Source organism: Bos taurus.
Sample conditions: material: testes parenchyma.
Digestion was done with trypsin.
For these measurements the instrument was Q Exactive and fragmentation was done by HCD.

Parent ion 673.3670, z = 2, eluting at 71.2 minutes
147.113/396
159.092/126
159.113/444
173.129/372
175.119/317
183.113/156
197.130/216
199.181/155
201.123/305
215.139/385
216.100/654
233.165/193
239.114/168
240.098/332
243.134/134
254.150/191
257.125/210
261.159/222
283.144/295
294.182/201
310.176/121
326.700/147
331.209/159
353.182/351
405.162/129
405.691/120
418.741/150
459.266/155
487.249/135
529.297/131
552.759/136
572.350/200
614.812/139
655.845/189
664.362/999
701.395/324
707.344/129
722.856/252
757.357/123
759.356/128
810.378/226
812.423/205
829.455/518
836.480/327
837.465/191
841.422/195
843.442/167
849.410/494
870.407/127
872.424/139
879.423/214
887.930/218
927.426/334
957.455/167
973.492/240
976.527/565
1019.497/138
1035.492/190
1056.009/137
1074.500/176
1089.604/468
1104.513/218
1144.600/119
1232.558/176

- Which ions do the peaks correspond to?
  175.119 y1 +R | 331.209 y3 +GV | 459.266 y4 +Q | 572.350 y5 +L | 701.395 y6 +E | 829.455 y7 +Q | 976.527 y8 +F | 1089.604 y9 +L | 257.125 b2 +QQ | 812.423 y7-NH3 | 239.114 b2-H2O | 240.098 b2-NH3 | 353.182 b3-NH3 | 757.357 b6-NH3 | 664.362 p-H2O++

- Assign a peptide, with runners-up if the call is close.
  QQLFQELQGVR
Est. probability: 0.99
Other possibilities: nothing close
Likely co-fragmented peptide: ISAFGYLEC[Carbamidomethyl]SAK, 2+, precursor 673.33. Ions: 147.113 y1 | 201.123 b2 | 707.344 y6 | 870.407 y7 | 927.426 y8 | 1074.500 y9 | 1232.558 y11